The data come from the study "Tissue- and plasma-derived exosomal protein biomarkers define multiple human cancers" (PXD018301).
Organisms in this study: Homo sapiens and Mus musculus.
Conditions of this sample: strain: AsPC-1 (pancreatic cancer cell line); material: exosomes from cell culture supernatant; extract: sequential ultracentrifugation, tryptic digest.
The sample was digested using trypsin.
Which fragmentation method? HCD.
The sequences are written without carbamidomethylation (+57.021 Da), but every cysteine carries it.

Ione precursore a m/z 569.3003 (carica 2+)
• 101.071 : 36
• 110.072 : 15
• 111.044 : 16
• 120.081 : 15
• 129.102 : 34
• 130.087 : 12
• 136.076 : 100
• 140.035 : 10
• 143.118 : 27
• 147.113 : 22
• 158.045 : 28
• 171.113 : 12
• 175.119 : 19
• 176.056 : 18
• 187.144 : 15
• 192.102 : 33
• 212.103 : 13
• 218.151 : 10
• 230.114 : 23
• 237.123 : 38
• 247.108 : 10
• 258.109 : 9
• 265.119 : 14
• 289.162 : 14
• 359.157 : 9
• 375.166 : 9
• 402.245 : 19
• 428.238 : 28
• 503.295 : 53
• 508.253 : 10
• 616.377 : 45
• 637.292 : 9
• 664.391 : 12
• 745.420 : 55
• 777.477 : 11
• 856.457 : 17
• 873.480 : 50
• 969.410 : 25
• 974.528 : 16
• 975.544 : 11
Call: YTQELTLNR
Confidence in the match: 99%
Modified residues: none
Precursor mass error: +3.0 ppm
Bond coverage: 8 of 8
Explained peaks: 101.071 imm Q, 136.076 imm Y, 175.119 y1, 212.103 int(TQ-H2O), 230.114 int(TQ), 237.123 a2, 247.108 b2-H2O, 258.109 int(QE), 265.119 b2, 289.162 y2, 359.157 int(TQE), 375.166 b3-H2O, 402.245 y3, 428.238 y7-H2O 2+, 503.295 y4, 616.377 y5, 745.420 y6, 856.457 y7-NH3, 873.480 y7, 974.528 y8